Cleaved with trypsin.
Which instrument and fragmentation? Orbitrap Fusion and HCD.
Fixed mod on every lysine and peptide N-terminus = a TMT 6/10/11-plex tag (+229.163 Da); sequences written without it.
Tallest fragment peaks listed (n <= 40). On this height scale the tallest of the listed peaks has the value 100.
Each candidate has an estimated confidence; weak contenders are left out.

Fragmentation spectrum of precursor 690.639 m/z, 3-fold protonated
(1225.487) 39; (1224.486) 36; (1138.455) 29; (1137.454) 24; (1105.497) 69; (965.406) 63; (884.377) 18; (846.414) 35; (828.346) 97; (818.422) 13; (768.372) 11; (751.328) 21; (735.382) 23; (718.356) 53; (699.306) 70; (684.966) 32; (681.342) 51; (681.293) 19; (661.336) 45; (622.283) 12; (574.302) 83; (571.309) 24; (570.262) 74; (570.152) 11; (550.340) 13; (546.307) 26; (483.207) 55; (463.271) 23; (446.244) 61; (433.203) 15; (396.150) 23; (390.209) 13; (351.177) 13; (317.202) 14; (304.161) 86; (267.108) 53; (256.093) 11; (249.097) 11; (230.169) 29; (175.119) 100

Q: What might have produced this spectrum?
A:
#1 SEQSGQSGDHEEHEER (high)

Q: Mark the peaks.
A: y1 at 175.119, tag ion at 230.169, internal-HE-18 at 249.097, internal-HE at 267.108, y2 at 304.161, b1 at 317.202, internal-HEE at 396.150, y3 at 433.203, b2 at 446.244, y7^2+ at 483.207, a3 at 546.307, y4 at 570.262, b3 at 574.302, b4 at 661.336, y5-18 at 681.293, precursor-17^3+ at 684.966, y5 at 699.306, b5 at 718.356, a6 at 818.422, y6 at 828.346, b6 at 846.414, y7 at 965.406, b9 at 1105.497, y9 at 1137.454, y9 isotope at 1138.455, y10 at 1224.486, y10 isotope at 1225.487